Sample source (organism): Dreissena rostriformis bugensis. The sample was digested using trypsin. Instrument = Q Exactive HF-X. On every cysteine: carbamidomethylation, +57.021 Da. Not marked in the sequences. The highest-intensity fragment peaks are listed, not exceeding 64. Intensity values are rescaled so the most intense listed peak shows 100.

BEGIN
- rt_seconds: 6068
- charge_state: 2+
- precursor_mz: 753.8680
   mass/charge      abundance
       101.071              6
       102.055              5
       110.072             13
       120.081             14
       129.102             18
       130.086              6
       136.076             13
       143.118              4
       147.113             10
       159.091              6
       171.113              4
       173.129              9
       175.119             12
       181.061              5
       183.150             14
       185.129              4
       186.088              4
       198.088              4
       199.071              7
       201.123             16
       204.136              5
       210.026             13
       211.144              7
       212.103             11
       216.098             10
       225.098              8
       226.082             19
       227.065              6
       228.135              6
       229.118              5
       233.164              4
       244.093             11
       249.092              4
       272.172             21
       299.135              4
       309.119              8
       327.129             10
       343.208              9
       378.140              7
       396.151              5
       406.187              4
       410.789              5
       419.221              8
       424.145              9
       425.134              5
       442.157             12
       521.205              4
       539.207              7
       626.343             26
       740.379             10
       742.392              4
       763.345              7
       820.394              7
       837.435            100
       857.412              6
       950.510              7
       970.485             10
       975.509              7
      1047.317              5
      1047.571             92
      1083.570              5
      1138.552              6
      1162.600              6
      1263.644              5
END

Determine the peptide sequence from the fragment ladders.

Precursor m/z 753.8680, charge 2+, neutral mass 1505.721 Da.

Beginning at water plus a proton (19.018), read the y ions from the C-terminus:
y1 175.119: +156.101 = R
y2 272.172: +97.053 = P
y3 343.208: +71.036 = A
y5 626.343: +283.135 = possibly P + W (order not shown)
y6 740.379: +114.036 = N
y7 837.435: +97.056 = P
y8 950.510: +113.075 = L/I
y9 1047.571: +97.061 = P
y10 1162.600: +115.029 = D
y11 1263.644: +101.044 = T
Gap from the last y ion to MH+: 243.08 = possibly D + Q, or E + N, or G + W (order not shown)

What the steps support is {243.08}TDPLPN{283.135}APR; they leave the rest open. L stands for leucine or isoleucine, which have the same mass.

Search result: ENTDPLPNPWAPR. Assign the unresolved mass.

243.08 Da is EN, whose residues add up to 243.086.
283.135 Da is PW, whose residues add up to 283.132.
Calculated mass 1505.726 Da; observed 1505.721 Da.

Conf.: almost certain, 99%
Interpreted peaks: 102.055 = a1; 159.091 = immonium W; 175.119 = y1; 183.150 = PL-CO internal; 211.144 = PL internal; 212.103 = PN internal; 216.098 = a2; 226.082 = b2-H2O; 227.065 = b2-NH3; 244.093 = b2; 272.172 = y2; 327.129 = b3-H2O; 343.208 = y3; 419.221 = y7++; 442.157 = b4-H2O; 539.207 = b5-H2O; 626.343 = y5; 740.379 = y6; 837.435 = y7; 950.510 = y8; 1047.571 = y9; 1162.600 = y10; 1263.644 = y11